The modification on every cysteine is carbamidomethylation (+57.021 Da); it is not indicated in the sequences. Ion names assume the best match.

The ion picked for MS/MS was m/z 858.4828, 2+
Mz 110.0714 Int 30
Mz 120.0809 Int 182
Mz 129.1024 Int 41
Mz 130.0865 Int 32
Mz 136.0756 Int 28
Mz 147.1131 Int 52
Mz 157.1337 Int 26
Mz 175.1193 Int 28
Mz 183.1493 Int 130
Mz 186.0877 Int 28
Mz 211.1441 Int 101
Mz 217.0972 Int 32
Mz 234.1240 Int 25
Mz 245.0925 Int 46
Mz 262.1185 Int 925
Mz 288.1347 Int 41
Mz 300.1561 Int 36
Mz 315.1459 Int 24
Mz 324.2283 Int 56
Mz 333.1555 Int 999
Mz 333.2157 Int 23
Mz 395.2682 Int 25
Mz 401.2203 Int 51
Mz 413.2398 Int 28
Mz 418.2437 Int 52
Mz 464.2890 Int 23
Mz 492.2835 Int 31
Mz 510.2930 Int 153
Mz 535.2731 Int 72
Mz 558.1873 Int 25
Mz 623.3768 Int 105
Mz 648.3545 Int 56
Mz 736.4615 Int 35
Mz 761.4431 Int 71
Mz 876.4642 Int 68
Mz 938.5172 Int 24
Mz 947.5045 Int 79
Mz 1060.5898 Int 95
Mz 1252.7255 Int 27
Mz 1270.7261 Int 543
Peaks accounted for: {"y1": 147.1131, "y3": 333.2157, "y5": 535.2731, "y6": 648.3545, "y7": 761.4431, "y8": 876.4642, "y9": 947.5045, "y10": 1060.5898, "y12": 1270.7261, "b2": 262.1185, "b3": 333.1555, "y1-H2O": 129.1024, "y1-NH3": 130.0865, "y12-H2O": 1252.7255, "b2-NH3": 245.0925, "b3-H2O": 315.1459, "a2": 234.1240, "IP-CO internal": 183.1493, "NA internal": 186.0877, "IP internal": 211.1441, "LAD internal": 300.1561, "IPI internal": 324.2283, "AIPI internal": 395.2682, "ILAD internal": 413.2398, "PILAD internal": 510.2930, "PILADI internal": 623.3768, "Imm-F": 120.0809}
Best hit: FNAIPILADILSDSVK [99%]
Modifications: none | Elemental formula: C79H130N18O24 | Matched intensity: 90% | Backbone bonds with an ion: 11 of 15 | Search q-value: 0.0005 | Order not shown by the fragments: F1-N2, P5-I6, S12-D13, S14-V15

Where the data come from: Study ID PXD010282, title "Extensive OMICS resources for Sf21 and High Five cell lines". The study covers Spodoptera frugiperda and Trichoplusia ni. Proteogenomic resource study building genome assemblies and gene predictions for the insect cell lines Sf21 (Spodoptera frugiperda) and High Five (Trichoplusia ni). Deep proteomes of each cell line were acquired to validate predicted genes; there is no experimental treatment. Peptides were generated by digestion with trypsin. Peaks come from MaxQuant's processed lists, in which most multiply charged fragments are given as 1+.